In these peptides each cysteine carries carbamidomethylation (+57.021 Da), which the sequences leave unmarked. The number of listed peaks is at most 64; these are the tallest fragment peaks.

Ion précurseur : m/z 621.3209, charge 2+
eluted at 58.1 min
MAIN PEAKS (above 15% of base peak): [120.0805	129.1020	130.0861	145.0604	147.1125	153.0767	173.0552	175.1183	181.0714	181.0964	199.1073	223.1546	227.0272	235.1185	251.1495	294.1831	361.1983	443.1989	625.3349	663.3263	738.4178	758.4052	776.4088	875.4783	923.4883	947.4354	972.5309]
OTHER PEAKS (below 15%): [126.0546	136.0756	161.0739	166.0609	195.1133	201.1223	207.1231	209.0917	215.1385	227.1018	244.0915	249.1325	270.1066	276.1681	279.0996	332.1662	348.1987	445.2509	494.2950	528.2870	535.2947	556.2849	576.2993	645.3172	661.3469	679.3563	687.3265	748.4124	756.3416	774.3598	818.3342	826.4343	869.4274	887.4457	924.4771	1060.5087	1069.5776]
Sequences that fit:
1. (+43.01)-EPPHLMSIFK [0.90]
PTMs: carbamylation on the N-terminus | Molecular formula: C57H88N14O15S | Theoretical neutral mass: 1240.6274 Da | Error: -0.1 ppm | Matched intensity: 64% | Backbone bonds with an ion: 8 of 9 | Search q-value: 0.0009 | Protein match: Villin-1 (VIL1, P09327) | Species: Homo sapiens | Residues whose order the peaks leave open: S7-I8
Marked peaks: 147.11 (y1); 294.18 (y2); 494.30 (y4); 625.33 (y5); 738.42 (y6); 875.48 (y7); 972.53 (y8); 1069.58 (y9); 535.29 (y9 2+); 173.06 (b1); 270.11 (b2); 129.10 (y1-H2O); 130.09 (y1-NH3); 276.17 (y2-H2O); 361.20 (y6-NH3 2+); 145.06 (a1); 195.11 (int(PP)); 201.12 (int(SI)); 207.12 (int(PH-CO)); 223.15 (int(HL-CO)); 235.12 (int(PH)); 251.15 (int(HL)); 348.20 (int(PHL)); 445.25 (int(PPHL)); 663.33 (int(PPHLMS)); 679.36 (int(PHLMSI)); 120.08 (immonium F)

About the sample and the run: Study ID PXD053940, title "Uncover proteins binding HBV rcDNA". Sample origin: Homo sapiens. Conditions of this sample: strain: HepG2-NTCP-K7; material: cell extract; time: 5 min; extract: streptavidin bead pull-down, urea elution. The proteins underwent trypsin digestion. Spectra were recorded on Orbitrap Exploris 480 using HCD fragmentation.